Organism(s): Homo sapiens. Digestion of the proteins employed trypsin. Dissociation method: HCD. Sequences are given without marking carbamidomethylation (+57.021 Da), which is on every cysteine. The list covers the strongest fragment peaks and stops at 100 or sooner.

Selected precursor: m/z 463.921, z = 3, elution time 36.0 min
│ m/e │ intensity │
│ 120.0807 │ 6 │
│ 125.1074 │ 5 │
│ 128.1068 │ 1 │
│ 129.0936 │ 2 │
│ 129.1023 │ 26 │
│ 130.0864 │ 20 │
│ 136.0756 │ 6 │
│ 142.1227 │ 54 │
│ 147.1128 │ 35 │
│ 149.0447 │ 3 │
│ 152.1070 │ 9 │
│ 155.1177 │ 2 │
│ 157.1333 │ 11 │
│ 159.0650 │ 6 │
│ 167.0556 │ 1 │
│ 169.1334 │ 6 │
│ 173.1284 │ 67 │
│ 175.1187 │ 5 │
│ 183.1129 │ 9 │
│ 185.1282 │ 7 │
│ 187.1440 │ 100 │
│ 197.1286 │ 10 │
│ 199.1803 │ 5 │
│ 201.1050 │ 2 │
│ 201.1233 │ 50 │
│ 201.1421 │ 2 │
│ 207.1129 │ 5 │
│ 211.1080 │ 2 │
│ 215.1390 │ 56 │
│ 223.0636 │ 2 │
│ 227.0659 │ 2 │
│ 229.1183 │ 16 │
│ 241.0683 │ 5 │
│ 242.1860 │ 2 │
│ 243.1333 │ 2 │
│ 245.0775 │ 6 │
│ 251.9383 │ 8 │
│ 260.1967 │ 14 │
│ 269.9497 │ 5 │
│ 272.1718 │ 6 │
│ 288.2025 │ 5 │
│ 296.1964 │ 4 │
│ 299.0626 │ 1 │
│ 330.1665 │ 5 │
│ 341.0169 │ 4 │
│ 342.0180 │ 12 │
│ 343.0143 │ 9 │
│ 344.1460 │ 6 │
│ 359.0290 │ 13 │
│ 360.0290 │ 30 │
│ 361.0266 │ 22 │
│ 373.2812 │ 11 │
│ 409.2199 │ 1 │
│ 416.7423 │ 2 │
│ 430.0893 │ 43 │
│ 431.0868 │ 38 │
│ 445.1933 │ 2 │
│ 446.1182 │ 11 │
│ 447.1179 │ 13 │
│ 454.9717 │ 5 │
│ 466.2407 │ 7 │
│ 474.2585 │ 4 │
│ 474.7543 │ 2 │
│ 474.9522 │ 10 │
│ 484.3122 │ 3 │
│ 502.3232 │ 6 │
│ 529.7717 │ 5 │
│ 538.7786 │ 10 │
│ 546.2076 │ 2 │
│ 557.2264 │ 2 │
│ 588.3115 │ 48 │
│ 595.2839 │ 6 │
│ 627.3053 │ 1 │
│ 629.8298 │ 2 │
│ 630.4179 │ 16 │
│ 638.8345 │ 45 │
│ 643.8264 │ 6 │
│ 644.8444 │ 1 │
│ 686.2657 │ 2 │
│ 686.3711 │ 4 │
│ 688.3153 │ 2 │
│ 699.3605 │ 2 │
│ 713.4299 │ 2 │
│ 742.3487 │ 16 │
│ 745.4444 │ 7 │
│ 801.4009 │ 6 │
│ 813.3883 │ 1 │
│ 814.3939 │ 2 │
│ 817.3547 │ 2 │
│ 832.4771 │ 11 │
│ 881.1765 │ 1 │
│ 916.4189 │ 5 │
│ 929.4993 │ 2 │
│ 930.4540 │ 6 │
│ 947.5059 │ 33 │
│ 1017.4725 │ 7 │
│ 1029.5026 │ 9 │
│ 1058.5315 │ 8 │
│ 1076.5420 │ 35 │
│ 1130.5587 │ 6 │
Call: ITVEDSDKQ(deam)LLK, probability 0.99
Modified residues: deamidation on Q9 | Formula: C60H104N14O23 | Theoretical neutral mass: 1388.7399 Da | Intensity explained: 60% | Cleavages seen: 11 of 11 | Protein's organism: Homo sapiens | Order not fixed by the main ion series: none
Peak identities: 129.1023 y1-H2O, 130.0864 y1-NH3, 147.1128 y1, 173.1284 internal TV-CO, 183.1129 internal TV-H2O, 187.1440 y3^2, 197.1286 b2-H2O, 201.1233 internal TV, 211.1080 internal VE-H2O, 215.1390 b2, 227.0659 internal ED-H2O, 229.1183 internal VE, 242.1860 y2-H2O, 243.1333 internal Q(deam)L, 245.0775 internal ED, 260.1967 y2, 296.1964 b3-H2O, 330.1665 internal TVE, 344.1460 internal VED, 373.2812 y3, 416.7423 y7^2, 445.1933 internal TVED, 474.2585 y8^2, 484.3122 y4-H2O, 502.3232 y4, 529.7717 y9-H2O^2, 538.7786 y9^2, 588.3115 y10^2, 629.8298 y11-H2O^2, 630.4179 y5, 638.8345 y11^2, 745.4444 y6, 832.4771 y7, 929.4993 y8-H2O, 947.5059 y8, 1017.4725 b9, 1058.5315 y9-H2O, 1076.5420 y9, 1130.5587 b10